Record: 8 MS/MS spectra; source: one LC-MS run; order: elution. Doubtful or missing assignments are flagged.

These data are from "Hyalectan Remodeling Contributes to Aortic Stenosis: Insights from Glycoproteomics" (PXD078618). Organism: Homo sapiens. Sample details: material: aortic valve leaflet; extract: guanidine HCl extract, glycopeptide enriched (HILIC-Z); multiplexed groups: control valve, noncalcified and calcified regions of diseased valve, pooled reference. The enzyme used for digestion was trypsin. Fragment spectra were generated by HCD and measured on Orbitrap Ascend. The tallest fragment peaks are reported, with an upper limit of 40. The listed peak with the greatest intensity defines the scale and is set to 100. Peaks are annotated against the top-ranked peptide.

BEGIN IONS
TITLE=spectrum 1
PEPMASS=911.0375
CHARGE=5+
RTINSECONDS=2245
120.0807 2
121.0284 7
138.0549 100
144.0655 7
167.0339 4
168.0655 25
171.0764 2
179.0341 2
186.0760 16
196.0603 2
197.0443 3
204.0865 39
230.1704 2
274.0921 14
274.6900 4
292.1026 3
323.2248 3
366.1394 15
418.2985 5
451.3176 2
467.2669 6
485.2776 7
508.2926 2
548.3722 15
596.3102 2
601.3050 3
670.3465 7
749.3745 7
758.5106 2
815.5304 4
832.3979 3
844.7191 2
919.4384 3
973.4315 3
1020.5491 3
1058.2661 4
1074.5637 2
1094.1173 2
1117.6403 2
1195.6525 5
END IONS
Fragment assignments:
- 451.3176: y1 +K[TMTpro]
- 548.3722: y2 +P
- 274.6900: y2++
- 758.5106: y4 +PL
- 815.5304: y5 +G
- 418.2985: b1 +[TMTpro]-L
- 508.2926: b6-H2O++
- 138.0549: HexNAc fragment
- 144.0655: HexNAc fragment
- 168.0655: HexNAc-2H2O
- 186.0760: HexNAc-H2O
- 204.0865: HexNAc
- 274.0921: NeuAc-H2O
- 292.1026: NeuAc
- 366.1394: HexHexNAc
- 1020.5491: Y3+++
- 1074.5637: Y4+++
Hits:
  [TMTpro]-LHINHNNLTESVGPLPK[TMTpro] carrying about 2060 Da of N-glycan of unsettled composition: very likely, 90%

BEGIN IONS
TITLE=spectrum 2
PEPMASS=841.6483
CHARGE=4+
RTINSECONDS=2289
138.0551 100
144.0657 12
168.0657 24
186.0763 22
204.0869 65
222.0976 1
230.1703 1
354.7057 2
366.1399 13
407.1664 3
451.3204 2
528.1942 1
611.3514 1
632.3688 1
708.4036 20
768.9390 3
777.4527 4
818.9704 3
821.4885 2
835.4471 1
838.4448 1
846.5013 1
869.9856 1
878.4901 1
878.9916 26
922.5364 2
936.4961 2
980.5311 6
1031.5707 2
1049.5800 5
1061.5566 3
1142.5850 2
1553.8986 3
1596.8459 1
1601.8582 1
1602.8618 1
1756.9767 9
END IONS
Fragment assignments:
- 451.3204: y1 +K[TMTpro]
- 611.3514: y2 +C[Carbamidomethyl]
- 708.4036: y3 +P
- 354.7057: y3++
- 821.4885: y4 +L
- 922.5364: y5 +T
- 632.3688: b4
- 846.5013: b6 +TL
- 138.0551: HexNAc fragment
- 144.0657: HexNAc fragment
- 168.0657: HexNAc-2H2O
- 186.0763: HexNAc-H2O
- 204.0869: HexNAc
- 366.1399: HexHexNAc
- 528.1942: Hex2HexNAc
- 777.4527: Y0++
- 878.9916: Y1++
- 980.5311: Y2++
- 1061.5566: Y3++
- 1142.5850: Y4++
- 1553.8986: Y0
- 1756.9767: Y1
Hits:
  [TMTpro]-GGNVTLPC[Carbamidomethyl]K[TMTpro] carrying about 1810 Da of N-glycan of unsettled composition: very likely, 90%

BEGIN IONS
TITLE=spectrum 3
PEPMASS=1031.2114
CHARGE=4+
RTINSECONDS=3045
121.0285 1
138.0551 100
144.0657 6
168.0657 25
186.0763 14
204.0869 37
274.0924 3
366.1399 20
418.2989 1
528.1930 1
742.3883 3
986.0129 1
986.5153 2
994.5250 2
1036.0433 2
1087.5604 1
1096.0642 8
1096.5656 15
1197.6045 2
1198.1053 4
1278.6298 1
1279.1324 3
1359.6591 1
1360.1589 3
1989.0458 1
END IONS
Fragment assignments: no ion series assigned
Hits: no peptide assigned

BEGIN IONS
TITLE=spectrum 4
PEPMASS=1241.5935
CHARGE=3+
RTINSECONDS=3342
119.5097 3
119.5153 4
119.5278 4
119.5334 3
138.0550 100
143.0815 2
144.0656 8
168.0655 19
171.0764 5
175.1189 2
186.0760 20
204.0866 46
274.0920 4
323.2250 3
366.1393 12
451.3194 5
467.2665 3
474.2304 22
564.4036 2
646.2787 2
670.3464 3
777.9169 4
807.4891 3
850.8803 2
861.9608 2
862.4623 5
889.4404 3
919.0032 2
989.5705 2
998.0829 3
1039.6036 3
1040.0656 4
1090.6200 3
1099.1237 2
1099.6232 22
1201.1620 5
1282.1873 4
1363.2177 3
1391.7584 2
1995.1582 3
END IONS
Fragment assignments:
- 451.3194: y1 +K[TMTpro]
- 564.4036: y2 +L
- 807.4891: y4 +NE
- 138.0550: HexNAc fragment
- 144.0656: HexNAc fragment
- 168.0655: HexNAc-2H2O
- 186.0760: HexNAc-H2O
- 204.0866: HexNAc
- 366.1393: HexHexNAc
- 998.0829: Y0++
- 1099.6232: Y1++
- 1201.1620: Y2++
- 1282.1873: Y3++
- 1363.2177: Y4++
- 1995.1582: Y0
Hits:
  [TMTpro]-EVNDTLLVNELK[TMTpro] with an N-glycan of about 1728 Da, composition not settled: very likely, 90%

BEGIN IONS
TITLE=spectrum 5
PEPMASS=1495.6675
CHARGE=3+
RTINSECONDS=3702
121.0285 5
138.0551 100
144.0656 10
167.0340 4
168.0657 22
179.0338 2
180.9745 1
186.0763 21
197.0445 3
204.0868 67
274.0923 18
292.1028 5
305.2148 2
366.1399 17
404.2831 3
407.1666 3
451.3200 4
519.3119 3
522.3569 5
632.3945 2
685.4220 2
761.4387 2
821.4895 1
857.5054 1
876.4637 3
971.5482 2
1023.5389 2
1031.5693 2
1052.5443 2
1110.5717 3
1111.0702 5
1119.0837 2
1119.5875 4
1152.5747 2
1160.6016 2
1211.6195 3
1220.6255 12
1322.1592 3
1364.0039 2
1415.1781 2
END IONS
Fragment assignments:
- 451.3200: y1 +K[TMTpro]
- 522.3569: y2 +A
- 685.4220: y3 +Y
- 857.5054: y5 +TA
- 971.5482: y6 +N
- 404.2831: b1 +[TMTpro]-V
- 519.3119: b2 +D
- 632.3945: b3 +L
- 761.4387: b4 +E
- 876.4637: b5 +D
- 1023.5389: b6 +F
- 1152.5747: b7 +E
- 138.0551: HexNAc fragment
- 144.0656: HexNAc fragment
- 168.0657: HexNAc-2H2O
- 186.0763: HexNAc-H2O
- 204.0868: HexNAc
- 274.0923: NeuAc-H2O
- 292.1028: NeuAc
- 366.1399: HexHexNAc
- 1119.0837: Y0++
- 1220.6255: Y1++
- 1322.1592: Y2++
- 305.2148: intact tag
- 1119.5875: Y0++ iso1
Hits:
  [TMTpro]-VDLEDFEN[Glycan:HexNAc5Hex4NeuAc2]NTAYAK[TMTpro] picked at isotope +2: very likely, 90%
Modified residues: a TMTpro tag on the N-terminus, an N-glycan of composition HexNAc5Hex4NeuAc2 on N8 and a TMTpro tag on K14 | Theoretical neutral mass: 4481.9499 Da | Matched intensity: 89% | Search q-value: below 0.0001

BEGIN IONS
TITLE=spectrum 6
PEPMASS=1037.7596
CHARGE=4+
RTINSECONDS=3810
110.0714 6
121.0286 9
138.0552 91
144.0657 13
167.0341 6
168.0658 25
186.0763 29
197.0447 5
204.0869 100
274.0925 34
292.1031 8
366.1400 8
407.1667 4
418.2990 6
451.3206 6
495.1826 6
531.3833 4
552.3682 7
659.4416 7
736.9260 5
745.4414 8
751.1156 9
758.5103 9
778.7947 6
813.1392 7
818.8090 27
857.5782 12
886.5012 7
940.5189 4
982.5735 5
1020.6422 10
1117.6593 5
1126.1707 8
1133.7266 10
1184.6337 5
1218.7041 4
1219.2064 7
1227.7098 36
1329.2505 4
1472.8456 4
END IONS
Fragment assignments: no ion series assigned
Hits: no peptide assigned

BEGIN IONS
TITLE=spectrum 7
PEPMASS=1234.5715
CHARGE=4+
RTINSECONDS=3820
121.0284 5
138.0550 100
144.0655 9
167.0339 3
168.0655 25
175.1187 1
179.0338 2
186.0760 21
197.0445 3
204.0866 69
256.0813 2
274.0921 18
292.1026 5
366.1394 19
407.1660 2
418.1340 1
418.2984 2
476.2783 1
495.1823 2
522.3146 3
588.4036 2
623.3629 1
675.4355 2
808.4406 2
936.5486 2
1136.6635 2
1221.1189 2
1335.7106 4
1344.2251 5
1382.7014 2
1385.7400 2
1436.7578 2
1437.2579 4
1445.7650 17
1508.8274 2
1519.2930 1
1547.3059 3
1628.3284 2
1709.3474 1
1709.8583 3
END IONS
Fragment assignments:
- 175.1187: y1 +R
- 522.3146: y4 +PHL
- 623.3629: y5 +T
- 808.4406: y7 +AN
- 418.2984: b1 +[TMTpro]-L
- 588.4036: b3 +GL
- 675.4355: b4 +S
- 936.5486: b6 +FN
- 1136.6635: b8 +SI
- 1508.8274: b12
- 138.0550: HexNAc fragment
- 144.0655: HexNAc fragment
- 168.0655: HexNAc-2H2O
- 186.0760: HexNAc-H2O
- 204.0866: HexNAc
- 274.0921: NeuAc-H2O
- 292.1026: NeuAc
- 366.1394: HexHexNAc
- 1344.2251: Y0++
- 1445.7650: Y1++
- 1547.3059: Y2++
- 1628.3284: Y3++
- 1709.3474: Y4++
- 1709.8583: Y4++ iso1
Hits:
  [TMTpro]-LGLSFNSISAVDN[Glycan:HexNAc5Hex4NeuAc2]GSLANTPHLR picked at isotope +2: very likely, 90%
Modified residues: a TMTpro tag on the N-terminus and an N-glycan of composition HexNAc5Hex4NeuAc2 on N13 | Theoretical neutral mass: 4932.2353 Da | Matched intensity: 90% | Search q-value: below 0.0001

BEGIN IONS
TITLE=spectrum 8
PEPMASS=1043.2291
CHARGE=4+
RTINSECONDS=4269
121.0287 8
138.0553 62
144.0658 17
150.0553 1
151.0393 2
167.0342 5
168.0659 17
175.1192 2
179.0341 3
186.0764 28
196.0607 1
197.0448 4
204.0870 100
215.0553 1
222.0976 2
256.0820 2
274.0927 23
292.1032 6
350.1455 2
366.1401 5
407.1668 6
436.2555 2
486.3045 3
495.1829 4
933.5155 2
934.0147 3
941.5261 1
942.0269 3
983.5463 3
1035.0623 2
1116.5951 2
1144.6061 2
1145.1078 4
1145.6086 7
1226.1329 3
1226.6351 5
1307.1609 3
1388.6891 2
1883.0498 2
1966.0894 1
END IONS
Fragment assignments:
- 175.1192: y1 +R
- 486.3045: y4 +PTL
- 436.2555: b1 +[TMTpro]-M
- 138.0553: HexNAc fragment
- 144.0658: HexNAc fragment
- 168.0659: HexNAc-2H2O
- 186.0764: HexNAc-H2O
- 204.0870: HexNAc
- 274.0927: NeuAc-H2O
- 292.1032: NeuAc
- 366.1401: HexHexNAc
- 941.5261: Y0++
- 1144.6061: Y2++
- 942.0269: Y0++ iso1
- 1145.1078: Y2++ iso1
- 1145.6086: Y2++ iso2
Hits:
  [TMTpro]-MIENGSLSFLPTLR carrying about 2288 Da of N-glycan of unsettled composition: very likely, 90%